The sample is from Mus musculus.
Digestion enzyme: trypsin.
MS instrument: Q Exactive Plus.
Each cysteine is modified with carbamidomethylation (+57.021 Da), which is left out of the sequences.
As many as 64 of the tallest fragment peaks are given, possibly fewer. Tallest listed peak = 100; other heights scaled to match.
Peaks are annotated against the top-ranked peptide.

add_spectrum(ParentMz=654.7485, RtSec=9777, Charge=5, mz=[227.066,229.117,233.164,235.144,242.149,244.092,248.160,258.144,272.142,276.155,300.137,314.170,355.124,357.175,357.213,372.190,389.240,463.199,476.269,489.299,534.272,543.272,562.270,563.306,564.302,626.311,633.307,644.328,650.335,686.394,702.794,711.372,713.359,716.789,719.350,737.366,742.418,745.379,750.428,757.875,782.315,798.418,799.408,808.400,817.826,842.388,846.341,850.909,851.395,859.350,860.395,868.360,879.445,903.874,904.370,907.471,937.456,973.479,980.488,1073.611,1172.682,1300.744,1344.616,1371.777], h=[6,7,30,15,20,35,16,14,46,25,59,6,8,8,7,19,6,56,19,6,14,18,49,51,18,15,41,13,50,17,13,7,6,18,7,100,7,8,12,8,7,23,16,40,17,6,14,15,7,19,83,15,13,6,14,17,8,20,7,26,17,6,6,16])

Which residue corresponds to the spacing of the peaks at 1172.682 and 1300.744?
With a residue mass of 128.059, glutamine (Q) matches the gap of 128.062.

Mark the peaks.
y2 +TK at 248.16; y4 +QL at 489.30; y9 at 1073.61; y10 +V at 1172.68; y11 +Q at 1300.74; y12 +A at 1371.78; y12^2+ at 686.39; y13^2+ +Q at 750.43; b3 +KLD at 357.21; b5 +GE at 543.27; b5^2+ at 272.14; b6 +T at 644.33; b7 +T at 745.38; b8 +D at 860.40; b9 +L at 973.48; b12 +QDQ at 1344.62; b6-18 at 626.31; b8-18 at 842.39; int IAE at 314.17; int DLQ at 357.18

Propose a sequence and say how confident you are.
#1 KLDGETTDLQDQIAELQAQVDELKVQLTK: 99%